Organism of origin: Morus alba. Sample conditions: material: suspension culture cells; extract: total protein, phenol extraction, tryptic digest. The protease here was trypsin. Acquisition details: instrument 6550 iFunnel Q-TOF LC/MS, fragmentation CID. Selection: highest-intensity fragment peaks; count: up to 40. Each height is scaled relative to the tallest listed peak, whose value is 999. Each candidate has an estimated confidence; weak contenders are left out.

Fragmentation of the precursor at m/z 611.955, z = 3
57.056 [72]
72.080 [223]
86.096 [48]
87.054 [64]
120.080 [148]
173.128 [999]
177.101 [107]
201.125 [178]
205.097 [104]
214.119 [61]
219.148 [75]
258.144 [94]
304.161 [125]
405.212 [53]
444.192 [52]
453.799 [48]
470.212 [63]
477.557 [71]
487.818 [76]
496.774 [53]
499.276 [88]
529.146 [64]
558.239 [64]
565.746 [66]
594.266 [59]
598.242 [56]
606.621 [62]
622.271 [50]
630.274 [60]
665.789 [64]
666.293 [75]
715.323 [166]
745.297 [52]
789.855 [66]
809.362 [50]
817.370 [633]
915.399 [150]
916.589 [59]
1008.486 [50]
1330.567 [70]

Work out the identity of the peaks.
630.274,y5
745.297,y6
915.399,y8
622.271,y11(2+)
1330.567,y12
665.789,y12(2+)
715.323,y13(2+)
817.370,y15(2+)
201.125,b2
258.144,b3
405.212,b4
173.128,a2
177.101,int GF-CO
205.097,int GF
214.119,int NV
72.080,V immonium
86.096,L/I immonium
120.080,F immonium
666.293,y12(2+) isotope

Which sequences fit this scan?
SIGFVSDNVGLDADHC(+57.02)K - near certain

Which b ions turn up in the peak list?
b2, b3 and b4.

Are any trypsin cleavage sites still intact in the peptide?
No missed cleavages.

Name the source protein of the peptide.
S-adenosylmethionine synthase (L484_025140, W9RAW2, Morus notabilis), residues 75 to 91.